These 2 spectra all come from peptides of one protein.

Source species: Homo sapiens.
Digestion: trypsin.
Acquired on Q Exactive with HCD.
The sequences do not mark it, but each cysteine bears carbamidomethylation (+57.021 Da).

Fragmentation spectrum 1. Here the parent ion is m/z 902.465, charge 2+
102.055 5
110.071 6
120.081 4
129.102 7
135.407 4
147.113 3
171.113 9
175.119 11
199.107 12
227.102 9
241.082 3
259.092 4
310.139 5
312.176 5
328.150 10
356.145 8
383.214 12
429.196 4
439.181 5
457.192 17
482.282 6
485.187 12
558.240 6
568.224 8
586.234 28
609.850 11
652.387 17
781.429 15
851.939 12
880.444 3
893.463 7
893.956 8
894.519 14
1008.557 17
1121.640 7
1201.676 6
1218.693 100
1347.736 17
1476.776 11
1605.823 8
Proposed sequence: TPEEEPLNLEGLVAHR - high, 99%
Peaks accounted for: 102.06 is imm. E, 110.07 is imm. H, 171.11 is a2+, 175.12 is y1+, 199.11 is b2+, 227.10 is internal PE, 241.08 is internal EE-H2O, 259.09 is internal EE, 310.14 is b3-H2O+, 312.18 is y2+, 328.15 is b3+, 356.15 is internal PEE, 383.21 is y3+, 429.20 is a4+, 439.18 is b4-H2O+, 457.19 is b4+, 482.28 is y4+, 485.19 is internal PEEE, 558.24 is a5+, 568.22 is b5-H2O+, 586.23 is b5+, 609.85 is y11++, 652.39 is y6+, 781.43 is y7+, 851.94 is y15++, 893.46 is precursor-H2O++, 893.96 is precursor-NH3++, 894.52 is y8+, 1008.56 is y9+, 1121.64 is y10+, 1201.68 is y11-NH3+, 1218.69 is y11+, 1347.74 is y12+, 1476.78 is y13+, 1605.82 is y14+

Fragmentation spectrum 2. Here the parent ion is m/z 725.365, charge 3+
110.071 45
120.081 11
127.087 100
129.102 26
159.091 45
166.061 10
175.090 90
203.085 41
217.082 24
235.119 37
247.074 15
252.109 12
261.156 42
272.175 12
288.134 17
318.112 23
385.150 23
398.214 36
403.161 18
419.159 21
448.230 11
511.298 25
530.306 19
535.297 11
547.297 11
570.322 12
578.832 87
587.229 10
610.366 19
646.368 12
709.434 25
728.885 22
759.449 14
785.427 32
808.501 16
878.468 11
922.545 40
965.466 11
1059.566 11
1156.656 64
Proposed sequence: AMDTWLNADPHNVVVLHNK - high, 99%
Peaks accounted for: 110.07 is imm. H, 129.10 is y1-H2O+, 159.09 is imm. W, 175.09 is a2+, 203.09 is b2+, 217.08 is internal DT, 235.12 is internal PH, 247.07 is internal MD, 252.11 is internal HN, 261.16 is y2+, 288.13 is internal TW, 318.11 is b3+, 385.15 is internal DTW-H2O, 398.21 is y3+, 403.16 is internal DTW, 419.16 is b4+, 448.23 is internal PHNV, 511.30 is y4+, 530.31 is y9++, 547.30 is internal PHNVV, 570.32 is y10-NH3++, 578.83 is y10++, 587.23 is b5-H2O+, 610.37 is y5+, 646.37 is internal PHNVVV, 709.43 is y6+, 728.89 is y13++, 785.43 is y14++, 808.50 is y7+, 878.47 is y15++, 922.55 is y8+, 1156.66 is y10+

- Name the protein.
  Tensin-1 (TNS1, Q9HBL0).